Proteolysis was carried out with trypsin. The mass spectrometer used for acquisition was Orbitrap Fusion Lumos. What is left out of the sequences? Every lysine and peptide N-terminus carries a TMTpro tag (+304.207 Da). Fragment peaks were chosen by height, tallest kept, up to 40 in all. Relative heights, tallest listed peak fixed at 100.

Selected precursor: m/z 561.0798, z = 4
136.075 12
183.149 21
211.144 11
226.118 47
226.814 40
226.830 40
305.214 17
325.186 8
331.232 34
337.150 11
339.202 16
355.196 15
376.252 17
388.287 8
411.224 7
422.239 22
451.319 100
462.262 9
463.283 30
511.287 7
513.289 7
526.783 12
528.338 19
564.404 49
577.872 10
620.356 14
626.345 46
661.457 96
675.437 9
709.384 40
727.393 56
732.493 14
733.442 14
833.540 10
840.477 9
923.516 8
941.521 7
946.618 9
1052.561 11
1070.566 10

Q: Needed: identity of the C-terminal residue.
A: K, that is, lysine.

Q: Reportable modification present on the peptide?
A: No reportable modification.

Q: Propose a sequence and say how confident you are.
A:
1. ASYTLTEPQLTAPLK [secure]

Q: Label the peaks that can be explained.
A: 136.075 = Imm-Y, 183.149 = internal-PL-CO, 211.144 = internal-PL, 226.118 = internal-PQ, 305.214 = tag ion, 331.232 = y3++, 339.202 = internal-PQL, 376.252 = b1+, 451.319 = y1+, 463.283 = b2+, 511.287 = internal-PQLTA, 564.404 = y2+, 626.345 = b3+, 661.457 = y3+, 709.384 = b4-H2O+, 727.393 = b4+, 732.493 = y4+, 833.540 = y5+, 840.477 = b5+, 923.516 = b6-H2O+, 941.521 = b6+, 946.618 = y6+, 1052.561 = b7-H2O+, 1070.566 = b7+